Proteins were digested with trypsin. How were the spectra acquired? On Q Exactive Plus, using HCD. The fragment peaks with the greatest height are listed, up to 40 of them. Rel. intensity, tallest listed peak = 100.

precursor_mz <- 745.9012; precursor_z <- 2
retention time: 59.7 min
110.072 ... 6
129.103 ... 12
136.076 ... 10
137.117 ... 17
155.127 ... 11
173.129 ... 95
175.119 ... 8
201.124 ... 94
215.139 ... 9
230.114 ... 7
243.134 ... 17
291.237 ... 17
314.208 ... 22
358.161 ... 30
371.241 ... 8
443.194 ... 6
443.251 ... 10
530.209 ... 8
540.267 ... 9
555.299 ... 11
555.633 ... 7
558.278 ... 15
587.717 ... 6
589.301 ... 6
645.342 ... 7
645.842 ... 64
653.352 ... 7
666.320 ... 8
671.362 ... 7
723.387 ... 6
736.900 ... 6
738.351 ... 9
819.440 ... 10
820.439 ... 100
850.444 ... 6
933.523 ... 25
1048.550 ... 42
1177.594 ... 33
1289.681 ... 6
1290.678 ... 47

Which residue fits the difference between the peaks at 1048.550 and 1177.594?
For a gap of 129.044, the match is glutamate (E), with residue mass 129.043.

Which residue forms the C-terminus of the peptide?
Lysine, i.e. K.

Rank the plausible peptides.
TVLEDLPSETDK(+8)K(+8)
Confidence: 0.99
Next best: nothing close

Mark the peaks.
137.117 y1-H2O, 155.127 y1, 173.129 a2, 201.124 b2, 215.139 int. LE-CO, 243.134 int. LE, 291.237 y2, 314.208 b3, 358.161 int. LED, 443.251 b4, 530.209 int. PSETD, 540.267 b5-H2O, 558.278 b5, 589.301 y10 2+, 645.842 y11 2+, 653.352 b6-H2O, 666.320 int. PSETDK(+8), 671.362 b6, 723.387 y6, 736.900 parent-H2O 2+, 820.439 y7, 933.523 y8, 1048.550 y9, 1177.594 y10, 1290.678 y11